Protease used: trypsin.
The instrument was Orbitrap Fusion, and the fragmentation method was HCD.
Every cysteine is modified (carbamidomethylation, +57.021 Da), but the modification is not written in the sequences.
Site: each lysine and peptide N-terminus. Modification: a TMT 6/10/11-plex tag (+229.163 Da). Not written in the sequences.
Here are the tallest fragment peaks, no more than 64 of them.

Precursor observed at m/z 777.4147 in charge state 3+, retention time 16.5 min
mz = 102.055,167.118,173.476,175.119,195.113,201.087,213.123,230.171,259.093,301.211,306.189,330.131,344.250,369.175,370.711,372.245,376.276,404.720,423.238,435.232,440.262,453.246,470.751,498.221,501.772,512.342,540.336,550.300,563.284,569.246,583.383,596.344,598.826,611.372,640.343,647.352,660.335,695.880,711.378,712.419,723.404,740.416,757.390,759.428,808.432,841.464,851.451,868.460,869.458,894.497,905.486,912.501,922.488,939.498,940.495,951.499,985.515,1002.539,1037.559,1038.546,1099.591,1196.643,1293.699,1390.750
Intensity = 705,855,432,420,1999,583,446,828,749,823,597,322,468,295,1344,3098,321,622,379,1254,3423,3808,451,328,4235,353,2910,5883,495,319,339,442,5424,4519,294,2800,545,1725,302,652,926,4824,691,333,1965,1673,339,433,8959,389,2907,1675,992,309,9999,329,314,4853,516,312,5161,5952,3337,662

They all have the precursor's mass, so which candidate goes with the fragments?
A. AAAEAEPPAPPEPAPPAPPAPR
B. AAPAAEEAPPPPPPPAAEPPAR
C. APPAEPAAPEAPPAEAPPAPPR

Pick B, AAPAAEEAPPPPPPPAAEPPAR. b and y ion matches: 12 for A, 25 for B and 9 for C.

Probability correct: 99%
Explained peaks: 175.119 [y1], 440.262 [y4], 640.343 [y6], 711.378 [y7], 808.432 [y8], 404.720 [y8++], 905.486 [y9], 453.246 [y9++], 1002.539 [y10], 501.772 [y10++], 1099.591 [y11], 550.300 [y11++], 1196.643 [y12], 598.826 [y12++], 1293.699 [y13], 647.352 [y13++], 1390.750 [y14], 695.880 [y14++], 301.211 [b1], 372.245 [b2], 540.336 [b4], 611.372 [b5], 740.416 [b6], 869.458 [b7], 940.495 [b8], 423.238 [y4-NH3], 985.515 [y10-NH3], 851.451 [b7-H2O], 922.488 [b8-H2O], 344.250 [a2], 512.342 [a4], 712.419 [a6], 841.464 [a7], 912.501 [a8], 167.118 [internal-PP-CO], 195.113 [internal-PP], 201.087 [internal-AE], 259.093 [internal-EE], 330.131 [internal-AEE], 369.175 [internal-PAAE], 498.221 [internal-PAAEE], 563.284 [internal-PPPAAE], 102.055 [immonium E], 230.171 [cleaved tag]